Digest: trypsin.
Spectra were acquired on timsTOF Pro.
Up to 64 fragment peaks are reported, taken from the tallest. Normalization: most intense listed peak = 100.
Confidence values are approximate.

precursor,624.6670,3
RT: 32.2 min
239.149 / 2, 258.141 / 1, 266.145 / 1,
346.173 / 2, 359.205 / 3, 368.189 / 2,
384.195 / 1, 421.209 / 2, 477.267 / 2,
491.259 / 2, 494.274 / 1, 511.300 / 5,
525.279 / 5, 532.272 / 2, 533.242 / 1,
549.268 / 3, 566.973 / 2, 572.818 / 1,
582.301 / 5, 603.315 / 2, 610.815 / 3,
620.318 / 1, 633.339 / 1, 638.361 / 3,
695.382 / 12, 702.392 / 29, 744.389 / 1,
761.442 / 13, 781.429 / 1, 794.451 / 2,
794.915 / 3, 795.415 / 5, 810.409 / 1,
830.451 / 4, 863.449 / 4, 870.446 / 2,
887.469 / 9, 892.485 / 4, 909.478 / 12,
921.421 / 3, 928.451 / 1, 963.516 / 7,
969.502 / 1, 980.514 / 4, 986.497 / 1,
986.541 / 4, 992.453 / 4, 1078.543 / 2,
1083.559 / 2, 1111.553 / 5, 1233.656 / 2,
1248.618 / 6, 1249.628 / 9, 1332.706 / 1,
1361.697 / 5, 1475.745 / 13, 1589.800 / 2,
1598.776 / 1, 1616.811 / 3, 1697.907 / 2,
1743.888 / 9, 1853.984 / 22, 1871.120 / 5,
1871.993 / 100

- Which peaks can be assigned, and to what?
  1871.993 p, 761.442 y6, 1475.745 b14, 695.382 b7, 909.478 b9, 963.516 y8, 1248.618 b12, 1111.553 b11, 525.279 b5, 1361.697 b13, 511.300 y4, 795.415 b15^2 M+1, 863.449 b16^2, 980.514 b10, 892.485 y7, 638.361 b6, 794.915 b15^2, 1616.811 y15, 1078.543 y9, 794.451 b8, 239.149 b2-NH3, 1083.559 a11, 494.274 y4-NH3

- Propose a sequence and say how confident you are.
  VRPGDLGVDAMHINLHK (prob. 99%)
Another precursor seems to contribute: SVAAGM[Oxidation]NPMDLK, 2+, precursor 625.30. Ions: 533.242 b6, 603.315 y5, 921.421 y8, 992.453 y9